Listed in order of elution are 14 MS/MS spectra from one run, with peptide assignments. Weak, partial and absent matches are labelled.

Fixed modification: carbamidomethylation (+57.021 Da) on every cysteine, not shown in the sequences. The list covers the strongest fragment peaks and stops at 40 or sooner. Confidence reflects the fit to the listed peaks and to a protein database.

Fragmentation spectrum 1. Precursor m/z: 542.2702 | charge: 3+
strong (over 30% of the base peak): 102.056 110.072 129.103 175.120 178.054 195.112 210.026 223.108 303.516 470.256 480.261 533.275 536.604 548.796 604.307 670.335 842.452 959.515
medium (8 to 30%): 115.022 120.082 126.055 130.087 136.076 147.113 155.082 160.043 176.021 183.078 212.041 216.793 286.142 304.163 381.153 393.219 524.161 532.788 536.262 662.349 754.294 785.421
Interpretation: DGLDQHPSITKEER (prob. 90%)
Peak annotations:
ion	m/z
imm E	102.056
imm H	110.072
y1	175.120
b3	286.142
y2	304.163
internal DQH	381.153
y8++	480.261
prec-H2O+++	536.262
prec-NH3+++	536.604
y9++	548.796
y10-NH3++	604.307
y5	662.349
y11++	670.335
y8	959.515

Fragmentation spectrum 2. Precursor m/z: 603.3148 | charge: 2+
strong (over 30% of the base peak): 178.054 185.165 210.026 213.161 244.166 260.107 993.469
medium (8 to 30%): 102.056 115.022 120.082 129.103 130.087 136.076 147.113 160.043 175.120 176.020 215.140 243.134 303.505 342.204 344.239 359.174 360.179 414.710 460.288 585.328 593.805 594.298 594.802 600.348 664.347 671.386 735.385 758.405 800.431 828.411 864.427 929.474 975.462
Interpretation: VIEEAGM[Oxidation]SVVR (prob. 99%)
Peak annotations:
ion	m/z
imm E	102.056
y1	175.120
a2	185.165
b2	213.161
internal IE-CO	215.140
internal IE	243.134
b3	342.204
y4	460.288
prec-NH3++	594.802
y6-CH4SO	600.348
y6	664.347
y7-CH4SO	671.386
y7	735.385
y8-CH4SO	800.431
y8	864.427
y9-CH4SO	929.474
y9-H2O	975.462
y9	993.469

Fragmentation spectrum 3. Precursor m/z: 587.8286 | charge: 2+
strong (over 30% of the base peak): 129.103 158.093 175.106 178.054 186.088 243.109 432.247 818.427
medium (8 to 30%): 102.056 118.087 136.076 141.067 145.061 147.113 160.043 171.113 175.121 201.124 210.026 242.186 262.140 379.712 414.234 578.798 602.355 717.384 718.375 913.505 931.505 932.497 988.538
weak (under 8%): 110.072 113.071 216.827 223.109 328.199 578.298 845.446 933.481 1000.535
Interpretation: LKVSSGVNGASGV (prob. 90%)
Peak annotations:
ion	m/z
y1	118.087
y2	175.106
b2	242.186
y3	262.140
b10	913.505
y11	933.481
b11	1000.535

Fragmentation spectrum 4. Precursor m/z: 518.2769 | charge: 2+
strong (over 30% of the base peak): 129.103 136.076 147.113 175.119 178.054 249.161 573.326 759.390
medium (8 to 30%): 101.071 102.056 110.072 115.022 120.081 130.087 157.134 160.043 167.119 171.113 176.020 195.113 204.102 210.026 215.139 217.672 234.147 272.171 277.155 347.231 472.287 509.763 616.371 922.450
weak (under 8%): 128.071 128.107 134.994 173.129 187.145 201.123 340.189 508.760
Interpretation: LYGEPELSK (prob. 99%)
Peak annotations:
ion	m/z
imm E	102.056
y1-H2O	129.103
y1-NH3	130.087
imm Y	136.076
y1	147.113
internal LS-CO	173.129
internal LS	201.123
y2	234.147
a2	249.161
b2	277.155
internal PEL	340.189
y3	347.231
prec-NH3++	509.763
y5	573.326
y7	759.390
y8	922.450

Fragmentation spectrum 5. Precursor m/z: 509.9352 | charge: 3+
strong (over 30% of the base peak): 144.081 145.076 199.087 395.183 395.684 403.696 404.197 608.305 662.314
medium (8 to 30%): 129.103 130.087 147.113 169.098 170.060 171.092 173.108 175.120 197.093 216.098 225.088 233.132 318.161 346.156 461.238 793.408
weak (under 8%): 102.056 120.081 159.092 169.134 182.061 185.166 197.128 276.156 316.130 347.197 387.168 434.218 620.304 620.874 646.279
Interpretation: M[Oxidation]IVITSPHISEER (prob. 60%)
Peak annotations:
ion	m/z
imm E	102.056
y1	175.120
b2-CH4SO	197.128
a2	233.132
y7++	434.218

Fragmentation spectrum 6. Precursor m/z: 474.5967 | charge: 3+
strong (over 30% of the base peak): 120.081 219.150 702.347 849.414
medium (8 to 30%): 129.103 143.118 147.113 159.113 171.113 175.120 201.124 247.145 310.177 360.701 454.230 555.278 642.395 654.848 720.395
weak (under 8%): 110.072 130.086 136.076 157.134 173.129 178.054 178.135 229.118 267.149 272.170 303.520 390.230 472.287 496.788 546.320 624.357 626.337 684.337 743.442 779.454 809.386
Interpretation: LGCVNVHGSLLPR (prob. 90%)
Peak annotations:
ion	m/z
imm H	110.072
a2	143.118
b2	171.113
y1	175.120
y2	272.170
y7++	390.230
y9++	496.788
y10++	546.320
y11++	626.337
y6	642.395
y12++	654.848
y7	779.454

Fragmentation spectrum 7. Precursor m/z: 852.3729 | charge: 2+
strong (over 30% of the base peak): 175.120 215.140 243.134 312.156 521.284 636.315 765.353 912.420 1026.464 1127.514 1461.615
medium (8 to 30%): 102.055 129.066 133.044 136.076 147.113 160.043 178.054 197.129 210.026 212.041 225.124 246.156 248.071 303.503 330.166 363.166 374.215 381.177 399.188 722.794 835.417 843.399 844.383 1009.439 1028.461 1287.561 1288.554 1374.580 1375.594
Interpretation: EISSCTNFEDFQAR (prob. 99%)
Peak annotations:
ion	m/z
a1	102.055
imm C(cam)	133.044
y1	175.120
a2	215.140
b2-H2O	225.124
b2	243.134
y2	246.156
internal SC	248.071
b3-H2O	312.156
b3	330.166
internal TNF	363.166
y3	374.215
b4-H2O	399.188
y4	521.284
y5	636.315
y12-NH3++	722.794
y6	765.353
y7	912.420
y8-NH3	1009.439
y8	1026.464
y9	1127.514
y10	1287.561
y10 isotope	1288.554
y11	1374.580
y11 isotope	1375.594
y12	1461.615

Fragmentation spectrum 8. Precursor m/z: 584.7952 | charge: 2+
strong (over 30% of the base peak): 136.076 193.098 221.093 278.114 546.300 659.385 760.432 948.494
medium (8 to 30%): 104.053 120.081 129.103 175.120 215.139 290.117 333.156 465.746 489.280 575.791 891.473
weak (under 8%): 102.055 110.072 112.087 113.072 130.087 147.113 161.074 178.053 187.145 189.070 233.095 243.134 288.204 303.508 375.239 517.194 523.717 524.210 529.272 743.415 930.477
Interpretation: GYGMTLGNSLR (prob. 99%)
Peak annotations:
ion	m/z
imm M	104.053
imm R-NH3	112.087
imm Y	136.076
internal GM-CO	161.074
y1	175.120
internal TL-CO	187.145
internal GM	189.070
a2	193.098
internal TL	215.139
b2	221.093
internal MT	233.095
b3	278.114
y2	288.204
internal GMT	290.117
y3	375.239
y9-H2O++	465.746
y4	489.280
y5-NH3	529.272
y5	546.300
prec-H2O++	575.791
y6	659.385
y7	760.432
y8	891.473
y9-H2O	930.477
y9	948.494

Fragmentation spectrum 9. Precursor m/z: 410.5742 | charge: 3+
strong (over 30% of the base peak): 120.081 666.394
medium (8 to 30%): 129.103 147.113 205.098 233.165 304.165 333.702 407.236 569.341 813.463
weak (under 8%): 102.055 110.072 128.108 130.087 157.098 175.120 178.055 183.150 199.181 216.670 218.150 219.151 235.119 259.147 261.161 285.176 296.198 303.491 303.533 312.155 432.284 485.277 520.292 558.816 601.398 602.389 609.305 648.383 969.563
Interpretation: LFGVFPHTIAK (prob. 99%)
Peak annotations:
ion	m/z
imm H	110.072
imm F	120.081
y1-H2O	129.103
y1-NH3	130.087
y1	147.113
internal GV	157.098
internal FG	205.098
y2	218.150
a2	233.165
internal PH	235.119
b2	261.161
y5++	285.176
internal FGV	304.165
y6++	333.702
y7++	407.236
y4	432.284
y9++	485.277
internal PHTIA	520.292
y10++	558.816
y5	569.341
y6-H2O	648.383
y6	666.394
y7	813.463
y9	969.563

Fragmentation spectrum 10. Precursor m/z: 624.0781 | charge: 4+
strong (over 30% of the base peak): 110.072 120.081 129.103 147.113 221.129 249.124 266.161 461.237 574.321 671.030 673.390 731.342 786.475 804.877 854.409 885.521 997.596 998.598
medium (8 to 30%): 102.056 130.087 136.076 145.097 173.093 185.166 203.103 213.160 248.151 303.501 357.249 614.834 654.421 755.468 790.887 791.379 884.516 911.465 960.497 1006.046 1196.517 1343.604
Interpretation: HKPEFTPHVDTGDFVIVINAEK (prob. 90%)
Peak annotations:
ion	m/z
imm E	102.056
imm H	110.072
imm F	120.081
y1-H2O	129.103
y1-NH3	130.087
y1	147.113
internal VI-CO	185.166
internal VI	213.160
internal FT-CO	221.129
b2-H2O	248.151
internal FT	249.124
b2	266.161
y4	461.237
y5	574.321
y6	673.390
b13++	731.342
y7	786.475
b14++	804.877
b15++	854.409
b17++	960.497

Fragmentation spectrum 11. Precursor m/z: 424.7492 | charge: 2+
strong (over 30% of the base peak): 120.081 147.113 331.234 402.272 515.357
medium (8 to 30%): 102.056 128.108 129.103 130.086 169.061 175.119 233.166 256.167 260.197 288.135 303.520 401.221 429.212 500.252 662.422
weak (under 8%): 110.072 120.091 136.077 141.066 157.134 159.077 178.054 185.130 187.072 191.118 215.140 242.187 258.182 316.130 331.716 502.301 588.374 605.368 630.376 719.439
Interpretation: EGFIAALK (prob. 50%); else EGFLAALK (prob. 50%)
I/L variants: identical fragment masses.
Peak annotations for the first candidate:
ion	m/z
a1	102.056
imm F	120.081
y1-H2O	129.103
y1-NH3	130.086
y1	147.113
internal IA-CO	157.134
a2	159.077
b2-H2O	169.061
internal IA	185.130
b2	187.072
y2-H2O	242.187
internal IAA	256.167
y5++	258.182
y2	260.197
b3-H2O	316.130
y3	331.234
y6++	331.716
y4	402.272
b4-H2O	429.212
b5-H2O	500.252
y5	515.357
y6	662.422
y7	719.439

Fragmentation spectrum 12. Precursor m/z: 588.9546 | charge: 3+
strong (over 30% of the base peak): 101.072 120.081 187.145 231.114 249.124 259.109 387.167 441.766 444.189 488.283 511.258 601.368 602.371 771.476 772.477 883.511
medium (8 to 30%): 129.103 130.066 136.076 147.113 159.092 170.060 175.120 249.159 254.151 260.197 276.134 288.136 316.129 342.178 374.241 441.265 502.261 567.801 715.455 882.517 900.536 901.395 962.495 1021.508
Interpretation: WEEWLPDGLHPTER (prob. 90%)
Peak annotations:
ion	m/z
imm W	159.092
y1	175.120
a2	288.136
b2	316.129
y4	502.261
y9++	511.258
y10++	567.801
y9	1021.508
Likely also present: EFQGILNNLK, charge 2, m/z 588.33; its peaks: y1 147.113, y2 260.197, y3 374.241, y4 488.283, y5 601.368, y7 771.476

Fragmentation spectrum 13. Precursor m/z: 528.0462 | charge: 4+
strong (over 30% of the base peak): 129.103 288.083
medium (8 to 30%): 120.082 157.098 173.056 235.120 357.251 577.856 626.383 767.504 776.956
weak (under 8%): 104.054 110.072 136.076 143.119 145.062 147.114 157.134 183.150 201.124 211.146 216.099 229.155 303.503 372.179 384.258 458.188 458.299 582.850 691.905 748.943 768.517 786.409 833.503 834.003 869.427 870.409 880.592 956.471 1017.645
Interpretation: GVDGDLGIMPHHIPLVTPLK (prob. 99%)
Peak annotations:
ion	m/z
imm M	104.054
imm H	110.072
a2	129.103
internal DG-CO	145.062
y1	147.114
b2	157.098
internal DG	173.056
internal IP-CO	183.150
internal VT	201.124
internal IP	211.146
internal PH	235.120
internal DGD	288.083
y3	357.251
internal PHH	372.179
y7++	384.258
y4	458.299
y10++	577.856
y11++	626.383
y12++	691.905
y7	767.504
y14++	776.956
y15++	833.503
y15++ isotope	834.003
y8	880.592
y9	1017.645

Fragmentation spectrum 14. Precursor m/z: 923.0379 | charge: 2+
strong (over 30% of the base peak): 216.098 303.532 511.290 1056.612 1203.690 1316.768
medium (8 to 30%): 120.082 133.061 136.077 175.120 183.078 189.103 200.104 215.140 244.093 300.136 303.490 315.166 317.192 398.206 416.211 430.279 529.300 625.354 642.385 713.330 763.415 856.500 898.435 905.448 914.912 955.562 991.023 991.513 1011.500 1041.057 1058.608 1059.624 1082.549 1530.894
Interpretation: TNVTLIFTVNQALLAAR (prob. 99%)
Peak annotations:
ion	m/z
imm F	120.082
y1	175.120
internal QA	200.104
internal TL	215.140
b2	216.098
b3	315.166
y3	317.192
b4-H2O	398.206
b4	416.211
y4	430.279
b5-H2O	511.290
b5	529.300
b6-NH3	625.354
b6	642.385
y8	856.500
y9	955.562
y10	1056.612
y11	1203.690
y12	1316.768
y14	1530.894

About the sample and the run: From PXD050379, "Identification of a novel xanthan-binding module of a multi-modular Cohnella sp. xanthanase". Derived from Cohnella sp. Experimental condition: strain: 56 VKM B-36720; genome: JAZDQE000000000; material: culture supernatant (secretome); extract: in-gel tryptic digest. enzyme=trypsin. The fragmentation method was HCD, and the measurements were made on Q Exactive HF.